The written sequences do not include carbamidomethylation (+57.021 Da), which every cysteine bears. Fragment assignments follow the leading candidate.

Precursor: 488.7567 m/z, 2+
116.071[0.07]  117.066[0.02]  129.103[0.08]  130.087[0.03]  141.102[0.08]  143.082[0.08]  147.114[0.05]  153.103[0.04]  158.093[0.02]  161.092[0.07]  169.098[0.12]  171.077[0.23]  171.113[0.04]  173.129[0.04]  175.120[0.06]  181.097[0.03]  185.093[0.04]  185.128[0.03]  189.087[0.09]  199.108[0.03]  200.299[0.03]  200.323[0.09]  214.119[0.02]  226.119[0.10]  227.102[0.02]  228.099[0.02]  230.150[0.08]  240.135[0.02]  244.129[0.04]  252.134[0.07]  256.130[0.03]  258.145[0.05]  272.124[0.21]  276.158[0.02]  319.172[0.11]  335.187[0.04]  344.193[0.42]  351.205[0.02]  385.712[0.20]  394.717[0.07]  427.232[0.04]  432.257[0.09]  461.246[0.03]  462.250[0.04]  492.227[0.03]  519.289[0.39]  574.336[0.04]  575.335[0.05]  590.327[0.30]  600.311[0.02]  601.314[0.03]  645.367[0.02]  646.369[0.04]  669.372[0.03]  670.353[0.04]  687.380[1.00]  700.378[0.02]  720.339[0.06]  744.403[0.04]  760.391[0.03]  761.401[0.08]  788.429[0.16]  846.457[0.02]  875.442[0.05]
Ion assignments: 175.120 y1 | 319.172 y3 | 432.257 y4 | 519.289 y5 | 590.327 y6 | 687.380 y7 | 344.193 y7^2 | 788.429 y8 | 394.717 y8^2 | 189.087 b2 | 158.093 y1-NH3 | 669.372 y7-H2O | 670.353 y7-NH3 | 335.187 y7-H2O^2 | 385.712 y8-H2O^2 | 171.077 b2-H2O | 272.124 b3-H2O | 161.092 a2 | 141.102 int. PA-CO | 169.098 int. PA | 171.113 int. LG | 181.097 int. TP-H2O | 199.108 int. TP | 240.135 int. SLG-H2O | 256.130 int. PAS | 258.145 int. SLG
Possible identities: {"STTPASLGSR": 0.99}
Formula: C39H69N13O16
Mass error: +0.3 ppm
Bond coverage: 7 of 9
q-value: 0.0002
Protein's organism: Tenebrio molitor
Observed mass: 975.499 Da
Stretches of unproven order: S1-T2, G8-S9

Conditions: Source organism: Tenebrio molitor. Recorded for this sample: material: ovary; time: 1 days post-eclosion. Proteins were cut into peptides with trypsin. Spectra were recorded on Q Exactive HF using HCD fragmentation.